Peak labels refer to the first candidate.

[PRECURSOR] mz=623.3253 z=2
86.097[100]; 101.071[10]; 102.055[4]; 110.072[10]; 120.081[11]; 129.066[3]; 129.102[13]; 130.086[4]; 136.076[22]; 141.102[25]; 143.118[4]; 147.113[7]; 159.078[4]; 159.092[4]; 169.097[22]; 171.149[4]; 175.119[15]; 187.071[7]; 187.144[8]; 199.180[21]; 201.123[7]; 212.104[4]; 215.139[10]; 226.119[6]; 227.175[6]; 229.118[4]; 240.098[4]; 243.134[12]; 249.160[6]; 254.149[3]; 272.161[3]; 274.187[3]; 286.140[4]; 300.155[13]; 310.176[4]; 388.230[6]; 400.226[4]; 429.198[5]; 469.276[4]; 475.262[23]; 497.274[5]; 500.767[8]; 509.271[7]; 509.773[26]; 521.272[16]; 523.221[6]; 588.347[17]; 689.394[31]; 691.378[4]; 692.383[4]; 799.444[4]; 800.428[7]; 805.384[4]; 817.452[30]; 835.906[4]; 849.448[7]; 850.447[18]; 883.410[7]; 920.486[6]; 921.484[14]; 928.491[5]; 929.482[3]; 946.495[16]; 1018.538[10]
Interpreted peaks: y1+ +R at 175.119, y2+ +V at 274.187, y3+ +N at 388.230, y4+ +S at 475.262, y5+ +L at 588.347, y6+ +T at 689.394, y7+ +Q at 817.452, y8+ +E at 946.495, b2+ +AD at 187.071, b3+ +L at 300.155, b4+ +E at 429.198, y7-H2O+ at 799.444, y7-NH3+ at 800.428, y7-H2O++ at 400.226, y8-H2O+ at 928.491, a2+ at 159.078, a3+ at 272.161, int TL-CO at 187.144, int LS at 201.123, int TL at 215.139, int DL at 229.118, int LE at 243.134, imm L/I at 86.097, imm Q at 101.071, imm E at 102.055
Interpretation: ADLEQTLSNVR (firm)
Formula: C51H88N16O20
Error: -0.0 ppm
Explained intensity: 51%
Cleavages seen: 9 of 10
From protein: Heat shock protein 70 family protein (MXAN_5323, Q1D1K0)
Observed mass: 1244.636 Da
Order not fixed by the main ion series: A1-D2
Probably co-isolated: LIPAGTGLPNYK (2+), giving y1+ at 147.113, b2+ at 227.175, y2+ at 310.176, y4+ at 521.272, y6+ at 691.378, y8+ at 849.448, y9+ at 920.486

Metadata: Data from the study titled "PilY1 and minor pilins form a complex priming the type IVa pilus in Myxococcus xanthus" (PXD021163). The sample was prepared from Myxococcus xanthus DK 1622. Conditions of this sample: strain: DK1622 derivative. Cleavage enzyme: trypsin. Acquired on Q Exactive.